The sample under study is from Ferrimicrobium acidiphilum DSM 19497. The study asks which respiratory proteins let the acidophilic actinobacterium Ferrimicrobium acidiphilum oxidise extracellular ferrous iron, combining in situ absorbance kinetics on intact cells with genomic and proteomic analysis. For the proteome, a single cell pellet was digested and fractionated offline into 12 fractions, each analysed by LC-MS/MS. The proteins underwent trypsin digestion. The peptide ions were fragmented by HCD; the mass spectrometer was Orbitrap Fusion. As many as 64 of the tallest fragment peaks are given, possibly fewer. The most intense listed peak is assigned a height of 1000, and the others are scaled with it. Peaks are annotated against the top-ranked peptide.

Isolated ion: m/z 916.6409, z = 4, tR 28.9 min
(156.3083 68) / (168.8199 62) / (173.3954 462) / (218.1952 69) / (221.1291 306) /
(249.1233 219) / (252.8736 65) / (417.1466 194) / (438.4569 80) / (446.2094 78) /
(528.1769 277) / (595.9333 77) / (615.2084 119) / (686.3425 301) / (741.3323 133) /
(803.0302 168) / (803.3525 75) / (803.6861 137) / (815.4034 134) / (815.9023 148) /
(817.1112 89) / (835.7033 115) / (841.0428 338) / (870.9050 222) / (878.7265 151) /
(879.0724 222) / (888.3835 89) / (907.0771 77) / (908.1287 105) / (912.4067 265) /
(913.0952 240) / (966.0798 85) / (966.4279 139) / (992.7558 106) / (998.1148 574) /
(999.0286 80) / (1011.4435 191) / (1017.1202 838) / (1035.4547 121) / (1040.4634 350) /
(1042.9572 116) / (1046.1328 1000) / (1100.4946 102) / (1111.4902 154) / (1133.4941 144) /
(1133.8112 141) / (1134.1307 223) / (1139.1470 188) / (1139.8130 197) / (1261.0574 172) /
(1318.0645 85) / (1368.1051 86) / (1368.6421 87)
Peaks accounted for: 221.1291 a2 | 249.1233 b2 | 528.1769 b4 | 615.2084 b5 | 686.3425 y5 | 741.3323 y18+++ | 803.0302 y20+++ | 841.0428 y21+++ | 870.9050 y14++ | 878.7265 y22+++ | 912.4067 y23+++ | 998.1148 y25+++ | 1017.1202 y26+++ | 1042.9572 y17++ | 1046.1328 y27+++ | 1111.4902 y18++ | 1139.1470 y29+++ | 1261.0574 y21++ | 1368.1051 y23++
ID: TFC[Trioxidation]QSGPC[Carbamidomethyl]TINNAHNTESFTFYTGNHPHNYR
Assignment confidence: 40%